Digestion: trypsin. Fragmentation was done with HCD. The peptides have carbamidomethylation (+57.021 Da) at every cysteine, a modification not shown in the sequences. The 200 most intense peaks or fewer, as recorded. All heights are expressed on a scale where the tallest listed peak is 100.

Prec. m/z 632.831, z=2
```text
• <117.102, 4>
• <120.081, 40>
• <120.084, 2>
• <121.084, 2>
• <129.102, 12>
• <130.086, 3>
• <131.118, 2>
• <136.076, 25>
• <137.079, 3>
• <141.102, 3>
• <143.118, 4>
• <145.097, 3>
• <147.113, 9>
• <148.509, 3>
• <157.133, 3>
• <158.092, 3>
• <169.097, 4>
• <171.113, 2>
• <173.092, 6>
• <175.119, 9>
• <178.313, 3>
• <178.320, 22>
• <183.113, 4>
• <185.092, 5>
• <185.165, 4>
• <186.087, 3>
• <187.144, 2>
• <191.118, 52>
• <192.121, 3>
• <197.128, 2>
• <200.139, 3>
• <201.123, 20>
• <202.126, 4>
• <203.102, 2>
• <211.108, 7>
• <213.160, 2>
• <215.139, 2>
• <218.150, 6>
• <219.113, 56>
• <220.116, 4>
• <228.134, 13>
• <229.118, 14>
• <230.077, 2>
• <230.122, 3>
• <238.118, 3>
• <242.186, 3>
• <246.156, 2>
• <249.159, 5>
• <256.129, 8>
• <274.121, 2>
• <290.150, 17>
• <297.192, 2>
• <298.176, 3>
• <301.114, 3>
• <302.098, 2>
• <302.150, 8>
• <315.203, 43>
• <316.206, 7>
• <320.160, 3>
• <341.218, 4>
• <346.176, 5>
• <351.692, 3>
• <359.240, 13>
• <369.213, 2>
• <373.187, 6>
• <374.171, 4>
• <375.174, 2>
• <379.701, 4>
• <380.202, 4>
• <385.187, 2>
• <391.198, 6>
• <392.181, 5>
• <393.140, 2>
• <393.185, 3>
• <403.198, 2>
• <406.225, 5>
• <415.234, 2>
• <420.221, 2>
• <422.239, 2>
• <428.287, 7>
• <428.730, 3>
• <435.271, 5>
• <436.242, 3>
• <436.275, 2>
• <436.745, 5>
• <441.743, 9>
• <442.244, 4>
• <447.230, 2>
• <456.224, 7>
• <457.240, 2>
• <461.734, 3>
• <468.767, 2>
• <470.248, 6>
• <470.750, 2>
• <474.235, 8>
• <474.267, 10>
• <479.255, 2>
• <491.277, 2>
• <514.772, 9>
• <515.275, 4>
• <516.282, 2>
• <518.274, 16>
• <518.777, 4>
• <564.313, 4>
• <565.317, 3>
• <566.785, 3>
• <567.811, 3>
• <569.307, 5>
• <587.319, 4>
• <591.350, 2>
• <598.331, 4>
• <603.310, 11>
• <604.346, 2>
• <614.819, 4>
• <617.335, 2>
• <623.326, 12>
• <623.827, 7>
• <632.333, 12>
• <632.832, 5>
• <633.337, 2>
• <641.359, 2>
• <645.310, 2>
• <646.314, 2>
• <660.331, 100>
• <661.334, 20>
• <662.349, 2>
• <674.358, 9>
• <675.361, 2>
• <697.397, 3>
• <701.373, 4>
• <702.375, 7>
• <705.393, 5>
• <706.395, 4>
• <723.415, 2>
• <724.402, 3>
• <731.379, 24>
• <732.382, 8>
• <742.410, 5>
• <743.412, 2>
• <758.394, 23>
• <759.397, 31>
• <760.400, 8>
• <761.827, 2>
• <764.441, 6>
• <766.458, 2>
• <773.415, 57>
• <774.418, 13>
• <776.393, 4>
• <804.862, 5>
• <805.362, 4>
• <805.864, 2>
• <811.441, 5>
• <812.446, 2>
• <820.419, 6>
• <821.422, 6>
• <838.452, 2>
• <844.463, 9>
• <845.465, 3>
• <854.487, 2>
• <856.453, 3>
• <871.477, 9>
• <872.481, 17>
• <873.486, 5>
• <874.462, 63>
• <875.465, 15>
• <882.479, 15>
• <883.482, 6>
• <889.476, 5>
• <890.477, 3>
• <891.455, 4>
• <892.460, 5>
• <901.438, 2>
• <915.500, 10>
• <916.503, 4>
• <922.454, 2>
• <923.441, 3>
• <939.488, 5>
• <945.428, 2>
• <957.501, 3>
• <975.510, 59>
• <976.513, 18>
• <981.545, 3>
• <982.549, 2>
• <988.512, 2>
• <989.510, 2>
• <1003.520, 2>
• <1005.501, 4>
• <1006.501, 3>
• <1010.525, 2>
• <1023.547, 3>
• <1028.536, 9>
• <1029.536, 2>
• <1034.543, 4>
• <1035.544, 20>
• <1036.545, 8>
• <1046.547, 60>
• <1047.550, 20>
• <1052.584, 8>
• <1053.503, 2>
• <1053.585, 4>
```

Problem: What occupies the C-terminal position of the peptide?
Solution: Arginine, i.e. R.

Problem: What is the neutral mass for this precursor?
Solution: M = (m/z − 1.00728) × 2 = 1263.647 Da.

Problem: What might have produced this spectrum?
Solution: AFATTLGEDLAR
Probability: 99%

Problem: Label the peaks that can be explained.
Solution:
175.119,y1
246.156,y2
359.240,y3
474.267,y4
603.310,y5
660.331,y6
773.415,y7
874.462,y8
975.510,y9
1046.547,y10
219.113,b2
290.150,b3
391.198,b4
662.349,b7
158.092,y1-NH3
457.240,y4-NH3
856.453,y8-H2O
428.730,y8-H2O 2+
957.501,y9-H2O
479.255,y9-H2O 2+
1028.536,y10-H2O
514.772,y10-H2O 2+
373.187,b4-H2O
474.235,b5-H2O
587.319,b6-H2O
191.118,a2
632.832,precursor 2+
143.118,LG-CO internal
145.097,AT-CO internal
171.113,LG internal
173.092,AT internal
185.092,TT-H2O internal
187.144,TL-CO internal
197.128,TL-H2O internal
201.123,DL-CO internal
203.102,TT internal
215.139,TL internal
229.118,DL internal
302.098,GED internal
302.150,FAT-H2O internal
320.160,FAT internal
120.081,F immonium
121.084,F immonium M+1
192.121,a2 M+1
202.126,DL-CO internal M+1
220.116,b2 M+1
230.122,DL internal M+1
515.275,y10-H2O 2+ M+1
633.337,precursor 2+ M+1
661.334,y6 M+1
774.418,y7 M+1
875.465,y8 M+1
976.513,y9 M+1
1029.536,y10-H2O M+1
1047.550,y10 M+1

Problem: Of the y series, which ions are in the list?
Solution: y1, y2, y3, y4, y5, y6, y7, y8, y9 and y10.

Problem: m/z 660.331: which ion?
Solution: You are looking at y6 at m/z 660.331, which corresponds to the last 6 residues (GEDLAR), charge 1+.